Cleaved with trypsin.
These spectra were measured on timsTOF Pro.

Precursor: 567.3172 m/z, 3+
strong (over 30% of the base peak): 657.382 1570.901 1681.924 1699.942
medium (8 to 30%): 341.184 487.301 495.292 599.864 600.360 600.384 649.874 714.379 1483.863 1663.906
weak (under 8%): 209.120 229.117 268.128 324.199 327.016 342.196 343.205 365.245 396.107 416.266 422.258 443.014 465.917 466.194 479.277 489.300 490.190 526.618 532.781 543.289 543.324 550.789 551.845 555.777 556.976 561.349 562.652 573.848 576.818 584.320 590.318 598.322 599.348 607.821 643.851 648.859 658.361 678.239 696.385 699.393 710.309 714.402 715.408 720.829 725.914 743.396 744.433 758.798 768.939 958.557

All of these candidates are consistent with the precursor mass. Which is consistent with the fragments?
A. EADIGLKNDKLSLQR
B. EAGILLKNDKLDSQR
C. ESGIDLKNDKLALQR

The peptide is ESGIDLKNDKLALQR (C). Tally of matched b and y ions: 3 for A, 2 for B and 13 for C.

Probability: 98%
Ions assigned: {"y(3)": 416.27, "y(7)²⁺": 422.26, "y(8)²⁺": 479.28, "y(4)": 487.30, "y(13)³⁺": 495.29, "y(9)²⁺": 543.32, "b(10)²⁺": 550.79, "b(11)-H2O²⁺": 598.32, "y(10)²⁺": 599.86, "y(10)²⁺+i": 600.36, "y(5)": 600.38, "y(11)-NH3²⁺": 648.86, "y(11)²⁺": 657.38, "b(13)²⁺": 699.39, "b(7)": 743.40, "y(13)": 1483.86, "y(14)": 1570.90, "precursor": 1699.94}